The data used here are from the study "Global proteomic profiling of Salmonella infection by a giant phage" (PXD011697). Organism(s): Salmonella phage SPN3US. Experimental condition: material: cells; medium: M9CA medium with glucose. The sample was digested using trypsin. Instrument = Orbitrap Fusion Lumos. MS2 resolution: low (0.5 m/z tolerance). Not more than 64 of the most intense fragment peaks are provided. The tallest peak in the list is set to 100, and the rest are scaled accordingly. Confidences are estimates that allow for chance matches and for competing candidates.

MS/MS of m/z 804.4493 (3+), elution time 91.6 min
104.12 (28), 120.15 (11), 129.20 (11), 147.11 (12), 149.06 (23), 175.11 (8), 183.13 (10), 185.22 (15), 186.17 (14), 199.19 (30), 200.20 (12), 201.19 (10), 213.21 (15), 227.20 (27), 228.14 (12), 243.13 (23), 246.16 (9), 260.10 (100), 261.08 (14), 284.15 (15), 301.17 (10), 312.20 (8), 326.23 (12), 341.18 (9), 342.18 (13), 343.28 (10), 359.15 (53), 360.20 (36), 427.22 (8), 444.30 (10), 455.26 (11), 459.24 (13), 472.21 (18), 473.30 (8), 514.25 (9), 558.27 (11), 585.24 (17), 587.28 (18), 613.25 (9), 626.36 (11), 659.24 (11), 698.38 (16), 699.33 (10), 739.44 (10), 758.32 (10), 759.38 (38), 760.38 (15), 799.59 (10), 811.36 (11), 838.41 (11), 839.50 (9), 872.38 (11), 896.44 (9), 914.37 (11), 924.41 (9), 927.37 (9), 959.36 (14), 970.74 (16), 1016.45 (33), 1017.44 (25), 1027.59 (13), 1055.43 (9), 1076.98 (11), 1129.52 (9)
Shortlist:
  MQVILLDK[Carbamidomethyl]VANLGSLGDQVNVK: moderate, 65%
Annotated peaks:
260.10: b2
359.15: b3
759.38: y7
360.20: y3
1016.45: y10
1017.44: y10 M+1
587.28: y5
472.21: b4
585.24: b5
698.38: b6 or b12++
970.74: y18++
760.38: y7 M+1
959.36: y9
342.18: y3-H2O or b3-NH3
459.24: y4
147.11: y1
872.38: y8
246.16: y2
1129.52: y11